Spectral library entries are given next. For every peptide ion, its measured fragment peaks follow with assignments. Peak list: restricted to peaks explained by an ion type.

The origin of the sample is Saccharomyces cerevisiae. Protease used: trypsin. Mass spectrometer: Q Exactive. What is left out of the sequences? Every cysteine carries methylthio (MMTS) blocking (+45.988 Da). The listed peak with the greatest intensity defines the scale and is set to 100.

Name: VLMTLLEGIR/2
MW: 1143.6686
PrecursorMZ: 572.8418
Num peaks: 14
86.10 100 Imm-L/I
175.12 9 y1
185.16 50 a2
213.16 42 b2
215.14 58 int TL
245.13 7 int LM
344.20 16 b3
345.22 5 y3
445.24 8 b4
474.26 7 y4
587.35 15 y5
700.43 15 y6
801.48 28 y7
932.52 46 y8
Match confidence: 99%

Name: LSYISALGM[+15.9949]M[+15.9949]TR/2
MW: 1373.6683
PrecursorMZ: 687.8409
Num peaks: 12
136.08 100 Imm-Y
201.12 15 b2
346.17 36 b3-H2O
364.19 21 b3
563.26 31 y5-CH4SO
627.25 28 y5
676.34 14 y6-CH4SO
740.33 13 y6
811.37 7 y7
834.41 51 y8-CH4SO
898.41 36 y8
947.49 7 y9-CH4SO
Match confidence: 99%

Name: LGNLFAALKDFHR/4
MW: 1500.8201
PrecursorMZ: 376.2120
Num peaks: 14
120.08 100 Imm-F
171.11 9 b2
175.12 32 y1
285.16 43 b3
312.18 8 y2
370.24 11 a4
398.24 10 b4
408.23 12 y6^2+
443.75 11 y7^2+
459.25 26 y3
479.27 17 y8^2+
574.27 47 y4
702.36 33 y5
815.45 8 y6
Match confidence: 99%

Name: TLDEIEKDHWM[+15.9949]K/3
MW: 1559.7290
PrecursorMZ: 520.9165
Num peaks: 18
110.07 14 Imm-H
129.10 41 y1-H2O
130.09 4 y1-NH3
147.11 10 y1
159.09 4 Imm-W
187.14 100 a2
215.14 21 b2
217.08 8 int DE-CO
245.07 19 int DE
294.15 8 y2
358.16 9 int LDE
480.22 7 y3
641.80 9 y10-CH4SO^2+
673.80 9 y10^2+
674.30 10 y10^2+ M+1
732.31 8 y5
860.40 4 y6
925.44 4 y7-CH4SO
Match confidence: 99%

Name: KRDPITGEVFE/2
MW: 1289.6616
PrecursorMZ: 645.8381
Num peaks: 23
102.06 13 Imm-E
120.08 100 Imm-F
148.06 23 y1
183.15 7 int PI-CO
211.14 7 int PI
215.14 11 int IT
219.15 10 int VF-CO
247.14 11 int VF
277.12 7 y2-H2O
286.14 9 int GEV
288.12 14 int TGE
295.13 83 y2
387.19 8 int TGEV
400.23 18 b3
449.24 29 b8^2+
489.77 7 b9-H2O^2+
498.78 25 b9^2+
582.37 6 a5
610.37 17 b5
693.40 7 b6-H2O
897.48 63 b8
968.55 35 a9
996.54 49 b9
Match confidence: 99%